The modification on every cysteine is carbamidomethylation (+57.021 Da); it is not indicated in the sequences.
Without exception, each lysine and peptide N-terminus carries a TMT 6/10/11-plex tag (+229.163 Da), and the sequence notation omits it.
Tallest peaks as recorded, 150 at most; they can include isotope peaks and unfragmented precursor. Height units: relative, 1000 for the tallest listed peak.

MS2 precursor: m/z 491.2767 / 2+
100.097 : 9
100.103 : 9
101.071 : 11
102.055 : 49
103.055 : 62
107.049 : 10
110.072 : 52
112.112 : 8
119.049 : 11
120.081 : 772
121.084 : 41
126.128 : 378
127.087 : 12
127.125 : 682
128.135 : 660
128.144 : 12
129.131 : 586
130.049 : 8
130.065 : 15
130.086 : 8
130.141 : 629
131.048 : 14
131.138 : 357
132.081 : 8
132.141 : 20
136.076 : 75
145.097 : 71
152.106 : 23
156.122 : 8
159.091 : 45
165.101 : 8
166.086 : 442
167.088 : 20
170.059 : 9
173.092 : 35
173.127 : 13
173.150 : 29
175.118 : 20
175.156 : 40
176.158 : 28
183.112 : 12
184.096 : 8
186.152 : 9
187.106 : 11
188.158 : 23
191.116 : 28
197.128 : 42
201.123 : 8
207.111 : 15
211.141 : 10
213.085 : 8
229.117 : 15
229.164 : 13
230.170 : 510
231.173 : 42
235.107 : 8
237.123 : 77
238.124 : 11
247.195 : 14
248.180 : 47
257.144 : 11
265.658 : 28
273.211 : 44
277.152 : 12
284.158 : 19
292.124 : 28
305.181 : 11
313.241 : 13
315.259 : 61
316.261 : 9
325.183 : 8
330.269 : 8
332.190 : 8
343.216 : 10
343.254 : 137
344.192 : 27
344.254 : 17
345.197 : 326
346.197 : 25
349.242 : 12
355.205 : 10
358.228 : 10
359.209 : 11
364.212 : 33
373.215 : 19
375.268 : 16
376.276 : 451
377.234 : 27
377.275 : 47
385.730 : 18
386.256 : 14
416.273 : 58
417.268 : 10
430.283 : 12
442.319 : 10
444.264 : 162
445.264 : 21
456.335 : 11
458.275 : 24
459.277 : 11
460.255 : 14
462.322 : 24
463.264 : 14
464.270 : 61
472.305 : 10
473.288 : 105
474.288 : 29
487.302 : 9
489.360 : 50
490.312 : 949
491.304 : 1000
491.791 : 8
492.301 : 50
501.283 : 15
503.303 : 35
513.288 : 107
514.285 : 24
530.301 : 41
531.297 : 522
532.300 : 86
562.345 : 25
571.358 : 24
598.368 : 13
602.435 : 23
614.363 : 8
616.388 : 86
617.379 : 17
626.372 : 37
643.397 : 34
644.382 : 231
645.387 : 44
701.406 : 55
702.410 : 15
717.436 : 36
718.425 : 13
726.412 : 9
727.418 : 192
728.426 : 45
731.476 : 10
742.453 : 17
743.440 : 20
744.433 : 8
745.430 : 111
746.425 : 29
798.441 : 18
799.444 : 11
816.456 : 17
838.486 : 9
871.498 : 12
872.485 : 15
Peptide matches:
1. DVSLTAF | 98%
PTMs: only the fixed ones
Elemental formula: C42[13C]4H73N8[15N]O14
Calculated monoisotopic mass: 980.5382 Da
Precursor mass error: +0.7 ppm
Explained intensity: 61%
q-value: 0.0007
Precursor neutral mass: 980.539 Da
Labelled peaks: 120.081 [imm F] | 127.125 [tag reporter] | 128.135 [tag reporter] | 130.141 [tag reporter] | 129.131 [tag reporter] | 531.297 [b_3] | 230.170 [tag ion] | 166.086 [y_1] | 126.128 [tag reporter] | 131.138 [tag reporter] | 345.197 [b_1] | 644.382 [b_4] | 727.418 [b_5-H2O] | 444.264 [b_2] | 745.430 [b_5] | 513.288 [b_3-H2O] | 532.300 [b_3 isotope] | 616.388 [a_4] | 237.123 [y_2] | 145.097 [internal TA-CO] | 416.273 [a_2] | 728.426 [b_5-H2O isotope] | 645.387 [b_4 isotope] | 231.173 [tag ion isotope] | 121.084 [imm F isotope] | 626.372 [b_4-H2O] | 717.436 [a_5] | 503.303 [a_3] | 173.092 [internal TA] | 346.197 [b_1 isotope] | 445.264 [b_2 isotope] | 167.088 [y_1 isotope] | 132.141 [tag reporter isotope] | 173.127 [internal SL-CO] | 183.112 [internal SL-H2O] | 238.124 [y_2 isotope] | 187.106 [internal VS] | 201.123 [internal SL]

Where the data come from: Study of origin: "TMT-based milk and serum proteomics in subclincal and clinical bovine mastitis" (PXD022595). The specimen is from Bos taurus. The sample: material: serum. Digest: trypsin. The instrument used was Q Exactive.